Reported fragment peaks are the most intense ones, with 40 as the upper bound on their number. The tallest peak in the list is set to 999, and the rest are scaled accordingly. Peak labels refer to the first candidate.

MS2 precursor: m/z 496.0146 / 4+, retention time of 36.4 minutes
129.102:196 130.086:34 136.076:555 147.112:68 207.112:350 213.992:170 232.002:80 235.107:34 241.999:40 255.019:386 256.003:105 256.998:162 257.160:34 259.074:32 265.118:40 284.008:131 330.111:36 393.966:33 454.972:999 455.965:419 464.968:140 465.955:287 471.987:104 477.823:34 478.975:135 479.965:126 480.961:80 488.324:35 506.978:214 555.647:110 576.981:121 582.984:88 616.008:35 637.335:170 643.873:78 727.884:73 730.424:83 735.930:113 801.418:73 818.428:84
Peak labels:
* 129.10 = y1-H2O
* 130.09 = y1-NH3
* 136.08 = imm. Y
* 147.11 = y1
* 207.11 = a2
* 235.11 = b2
* 257.16 = y2-H2O
* 582.98 = y14+++
* 637.34 = y15+++
* 643.87 = y10++
* 730.42 = y6
* 735.93 = y12++
Matches:
1. AYEM(ox)ALKKYHGWIVQK | 90%
Modifications: oxidation on M4; Molecular formula: C93H141N23O23S; Error: +0.1 ppm; Protein's organism: Homo sapiens; Neutral mass: 1980.029 Da

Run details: The sample is from Homo sapiens. The proteins were cleaved with trypsin. Fragmentation was carried out by HCD.